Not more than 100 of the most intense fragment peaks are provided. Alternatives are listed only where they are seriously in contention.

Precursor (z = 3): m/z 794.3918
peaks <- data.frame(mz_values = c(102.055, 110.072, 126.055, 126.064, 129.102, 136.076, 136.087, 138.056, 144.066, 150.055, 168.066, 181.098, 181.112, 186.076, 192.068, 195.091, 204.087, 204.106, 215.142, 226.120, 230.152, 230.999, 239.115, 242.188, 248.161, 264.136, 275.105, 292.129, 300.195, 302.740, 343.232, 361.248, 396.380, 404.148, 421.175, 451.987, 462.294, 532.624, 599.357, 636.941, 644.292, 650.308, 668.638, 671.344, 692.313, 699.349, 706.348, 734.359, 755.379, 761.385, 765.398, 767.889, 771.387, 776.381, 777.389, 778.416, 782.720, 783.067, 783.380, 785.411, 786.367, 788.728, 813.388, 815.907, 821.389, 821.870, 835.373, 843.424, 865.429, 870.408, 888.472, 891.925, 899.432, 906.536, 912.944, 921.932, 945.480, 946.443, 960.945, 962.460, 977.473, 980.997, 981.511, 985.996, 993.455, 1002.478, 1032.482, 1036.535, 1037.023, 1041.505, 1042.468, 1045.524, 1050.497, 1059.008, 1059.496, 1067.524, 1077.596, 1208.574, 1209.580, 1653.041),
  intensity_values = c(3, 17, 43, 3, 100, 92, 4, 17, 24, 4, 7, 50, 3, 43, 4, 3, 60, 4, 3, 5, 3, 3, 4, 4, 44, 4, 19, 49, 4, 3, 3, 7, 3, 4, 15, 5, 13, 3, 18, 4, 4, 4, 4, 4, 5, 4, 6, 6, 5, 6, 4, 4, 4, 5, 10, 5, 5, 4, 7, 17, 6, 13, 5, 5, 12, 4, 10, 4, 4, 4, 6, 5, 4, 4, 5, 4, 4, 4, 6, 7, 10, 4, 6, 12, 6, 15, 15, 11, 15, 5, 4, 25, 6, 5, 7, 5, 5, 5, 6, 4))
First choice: YQEANKLDGNGNGNGHIHTIKT, 99%
Mods: none; Error: +0.7 ppm; Bond coverage: 14 of 21; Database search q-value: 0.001; Observed mass: 2380.154 Da; Order not shown by the fragments: Y1-Q2, G9-N12, G13-N14, G15-H16, K21-T22
Fragment matches: 102.055: y1-H2O | 110.072: immonium H | 136.076: immonium Y | 230.152: y2-H2O | 248.161: y2 | 264.136: a2 | 275.105: b2-NH3 | 292.129: b2 | 343.232: y3-H2O | 361.248: y3 | 404.148: b3-NH3 | 421.175: b3 | 462.294: y4 | 599.357: y5 | 644.292: b12-NH3²⁺ | 734.359: b6 | 767.889: y15²⁺ | 788.728: precursor-NH3³⁺ | 815.907: y16-NH3²⁺ | 835.373: b16²⁺ | 888.472: y17²⁺ | 891.925: b17²⁺ | 906.536: y8 | 945.480: y18²⁺ | 962.460: b8 | 980.997: y19²⁺ | 1002.478: b9-NH3 | 1036.535: y20-H2O²⁺ | 1037.023: y20-NH3²⁺ | 1045.524: y20²⁺ | 1059.008: b20-NH3²⁺ | 1067.524: b20²⁺ | 1077.596: y10

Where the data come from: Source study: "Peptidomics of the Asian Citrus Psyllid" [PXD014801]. The sample originates from Diaphorina citri. No enzymatic digestion preceded the measurement of these peptides. The data come from Orbitrap Fusion Lumos.